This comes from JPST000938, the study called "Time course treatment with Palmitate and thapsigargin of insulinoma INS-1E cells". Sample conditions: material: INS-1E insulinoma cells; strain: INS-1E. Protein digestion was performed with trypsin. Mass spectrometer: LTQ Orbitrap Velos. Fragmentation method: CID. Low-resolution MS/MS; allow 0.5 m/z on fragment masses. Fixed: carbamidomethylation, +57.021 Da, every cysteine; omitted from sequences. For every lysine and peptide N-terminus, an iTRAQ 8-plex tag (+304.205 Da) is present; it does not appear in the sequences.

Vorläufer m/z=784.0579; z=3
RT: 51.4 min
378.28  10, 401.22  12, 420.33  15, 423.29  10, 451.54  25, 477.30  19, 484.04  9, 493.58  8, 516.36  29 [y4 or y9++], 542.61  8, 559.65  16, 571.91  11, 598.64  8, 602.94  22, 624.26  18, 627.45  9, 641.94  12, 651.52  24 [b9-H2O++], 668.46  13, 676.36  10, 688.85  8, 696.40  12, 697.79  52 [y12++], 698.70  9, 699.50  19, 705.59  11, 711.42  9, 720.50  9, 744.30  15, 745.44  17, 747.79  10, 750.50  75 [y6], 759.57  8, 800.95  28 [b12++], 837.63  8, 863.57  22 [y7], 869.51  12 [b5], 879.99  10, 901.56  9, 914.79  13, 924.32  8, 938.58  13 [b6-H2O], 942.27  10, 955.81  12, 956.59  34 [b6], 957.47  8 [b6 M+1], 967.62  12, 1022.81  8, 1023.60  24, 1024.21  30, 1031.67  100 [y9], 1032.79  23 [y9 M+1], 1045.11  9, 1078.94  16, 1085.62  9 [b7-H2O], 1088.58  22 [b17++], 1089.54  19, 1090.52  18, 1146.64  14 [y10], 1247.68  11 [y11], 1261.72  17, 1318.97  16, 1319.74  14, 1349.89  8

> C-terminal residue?
Arginine, symbol R.

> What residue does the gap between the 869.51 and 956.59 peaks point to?
That is a gap of 87.08, so it matches serine (S) (residue mass 87.03).

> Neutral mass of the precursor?
Multiplying (m/z − 1.00728) by 3 gives a neutral mass of 2349.152 Da.

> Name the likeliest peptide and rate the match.
SQM[Oxidation]TTSFTDPAISM[Oxidation]DLLR
Confidence in the match: 0.99

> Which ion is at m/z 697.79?
The peak at m/z 697.79 comes from y12++, that is, the last 12 residues (FTDPAISMDLLR), charge 2+.

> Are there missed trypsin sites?
No, none.